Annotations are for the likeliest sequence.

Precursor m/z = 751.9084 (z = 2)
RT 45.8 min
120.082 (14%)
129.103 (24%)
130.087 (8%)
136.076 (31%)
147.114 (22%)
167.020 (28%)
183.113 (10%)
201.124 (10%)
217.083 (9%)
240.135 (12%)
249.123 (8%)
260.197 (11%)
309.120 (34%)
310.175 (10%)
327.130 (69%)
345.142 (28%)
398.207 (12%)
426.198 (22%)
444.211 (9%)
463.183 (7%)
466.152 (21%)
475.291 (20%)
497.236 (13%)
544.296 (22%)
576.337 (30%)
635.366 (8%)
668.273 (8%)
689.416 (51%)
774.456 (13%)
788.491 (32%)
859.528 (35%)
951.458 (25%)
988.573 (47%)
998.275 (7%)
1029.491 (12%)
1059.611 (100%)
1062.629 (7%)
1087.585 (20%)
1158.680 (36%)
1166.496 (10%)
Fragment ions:
mz,ion
129.103,y1-H2O
130.087,y1-NH3
147.114,y1
217.083,b2
260.197,y2
327.130,b3-H2O
345.142,b3
426.198,b4-H2O
444.211,b4
475.291,y4
497.236,b5-H2O
576.337,y5
689.416,y6
788.491,y7
859.528,y8
988.573,y9
1059.611,y10
1158.680,y11
Candidate: Q(deam)SQVAEAVLTSQLK
Certainty: high
Formula: C64H111N17O24 | Monoisotopic mass: 1501.7988 Da | Cleavages seen: 11 of 13 | Protein match: Histidine--tRNA ligase, mitochondrial (HARS2, P49590) | Taxon: Homo sapiens | Order taken from the database: Q1-S2, S11-Q12

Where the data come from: Species of origin: Homo sapiens. Ions fragmented via HCD.